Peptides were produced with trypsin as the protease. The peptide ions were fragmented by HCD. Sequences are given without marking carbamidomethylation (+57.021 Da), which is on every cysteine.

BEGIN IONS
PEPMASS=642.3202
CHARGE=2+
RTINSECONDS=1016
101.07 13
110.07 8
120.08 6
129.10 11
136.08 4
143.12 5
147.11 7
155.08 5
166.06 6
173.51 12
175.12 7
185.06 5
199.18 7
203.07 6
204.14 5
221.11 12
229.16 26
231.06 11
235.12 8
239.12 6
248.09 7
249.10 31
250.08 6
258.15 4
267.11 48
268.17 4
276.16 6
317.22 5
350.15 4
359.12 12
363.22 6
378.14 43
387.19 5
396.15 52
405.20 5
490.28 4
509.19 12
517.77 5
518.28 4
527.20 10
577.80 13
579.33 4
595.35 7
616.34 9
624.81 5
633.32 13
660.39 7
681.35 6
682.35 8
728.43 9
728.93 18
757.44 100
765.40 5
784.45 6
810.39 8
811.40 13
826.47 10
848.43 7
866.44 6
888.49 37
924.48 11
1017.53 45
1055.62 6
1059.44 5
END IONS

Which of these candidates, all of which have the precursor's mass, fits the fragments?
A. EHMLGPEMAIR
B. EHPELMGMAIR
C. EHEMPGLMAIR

Best fit: C
Matches among the b and y ions: 5 for A, 5 for B and 10 for C.

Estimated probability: 99%
Identified fragments: 175.12 [y1] | 490.28 [y4] | 660.39 [y6] | 757.44 [y7] | 888.49 [y8] | 1017.53 [y9] | 577.80 [y10 2+] | 267.11 [b2] | 396.15 [b3] | 527.20 [b4] | 249.10 [b2-H2O] | 378.14 [b3-H2O] | 509.19 [b4-H2O] | 239.12 [a2] | 633.32 [p-H2O 2+] | 155.08 [internal PG] | 268.17 [internal PGL] | 110.07 [imm H]